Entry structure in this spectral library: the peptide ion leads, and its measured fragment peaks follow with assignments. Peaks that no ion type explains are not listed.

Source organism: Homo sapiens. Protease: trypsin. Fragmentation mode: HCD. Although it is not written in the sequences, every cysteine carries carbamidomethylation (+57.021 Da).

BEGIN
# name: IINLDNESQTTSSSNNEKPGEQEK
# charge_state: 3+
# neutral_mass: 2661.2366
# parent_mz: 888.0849
peak_mz, Abundance, Ion
101.071, 52, imm Q
129.102, 395, y1-H2O
130.086, 74, y1-NH3
147.112, 155, y1
199.180, 1000, a2
227.176, 446, b2
276.156, 69, y2
341.217, 521, b3
343.159, 213, int. NLD
359.116, 58, int. DNE
669.312, 73, y6-H2O
687.330, 839, y6
815.413, 154, y7
818.366, 135, y15 2+
882.396, 61, y16 2+
925.915, 236, y17 2+
1104.963, 140, y20 2+
1105.470, 228, y20 2+ isotope
1172.523, 55, y10
1211.561, 261, b11-H2O
1218.526, 133, y22 2+
1259.582, 133, y11
1346.609, 65, y12
END
Conf.: very strong

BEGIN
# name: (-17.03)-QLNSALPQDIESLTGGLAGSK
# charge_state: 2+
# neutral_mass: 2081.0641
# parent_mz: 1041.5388
peak_mz, Abundance, Ion
101.071, 32, imm Q
102.055, 63, imm E
129.066, 27, int. AG
129.102, 133, y1-H2O
130.086, 77, y1-NH3
147.113, 152, y1
173.128, 87, int. SL-CO
183.149, 84, int. LP-CO
185.128, 62, int. AL
197.128, 107, a2
198.123, 30, int. PQ-CO
201.123, 62, int. SL
211.144, 59, int. LP
225.123, 68, b2
226.119, 115, int. PQ
234.146, 55, y2
291.167, 104, y3
339.166, 312, b3
341.144, 183, int. PQD
362.202, 91, y4
398.202, 62, a4
408.187, 1000, b4-H2O
426.194, 212, b4
454.226, 112, int. LPQD
479.225, 656, b5-H2O
497.237, 222, b5
583.270, 89, int. PQDIE
589.332, 159, y7
690.376, 146, y8
728.367, 33, y15-NH3 2+
736.880, 109, y15 2+
737.386, 116, y15 2+ isotope
803.460, 33, y9
890.498, 138, y10
1019.533, 122, y11
1132.623, 52, y12
1247.631, 78, y13
1472.762, 545, y15
1585.813, 28, y16
END
Conf.: very strong

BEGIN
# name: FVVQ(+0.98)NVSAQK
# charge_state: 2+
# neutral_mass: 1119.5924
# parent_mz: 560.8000
peak_mz, Abundance, Ion
120.081, 616, imm F
129.102, 77, y1-H2O
130.086, 23, y1-NH3
147.113, 70, y1
171.148, 19, int. VV-CO
186.123, 22, int. NV-CO
199.144, 12, int. VV
201.123, 62, int. VQ(+0.98)-CO
214.119, 21, int. NV
219.149, 1000, a2
229.118, 66, int. VQ(+0.98)
244.092, 35, int. Q(+0.98)N
247.143, 406, b2
257.161, 23, y2-H2O
258.144, 76, y2-NH3
275.171, 65, y2
343.160, 164, int. VQ(+0.98)N
346.209, 157, b3
433.239, 251, y4
532.308, 90, y5
629.325, 67, y6-NH3
646.347, 227, y6
757.382, 70, b7-H2O
758.376, 36, b7-NH3
775.391, 443, b7
857.437, 81, y8-NH3
874.459, 854, y8
973.532, 37, y9
END
Conf.: very strong

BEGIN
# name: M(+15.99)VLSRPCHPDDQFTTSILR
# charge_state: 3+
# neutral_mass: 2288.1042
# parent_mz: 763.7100
peak_mz, Abundance, Ion
101.071, 496, imm Q
110.072, 949, imm H
120.081, 1000, imm F
158.092, 189, y1-NH3
175.119, 982, y1
183.113, 201, b2-CH4SO
219.116, 577, a2
247.110, 260, b2
328.114, 271, int. PDD
589.365, 208, y5
646.821, 218, y11 2+
690.421, 541, y6
700.377, 253, b6
837.476, 308, y7
933.467, 614, b8-CH4SO
948.505, 202, y8-NH3
965.532, 188, y8
966.533, 204, y8 isotope
997.479, 400, b8
1022.007, 418, y17 2+
1080.568, 338, y9
1195.583, 273, y10
1292.637, 335, y11
END
Conf.: very strong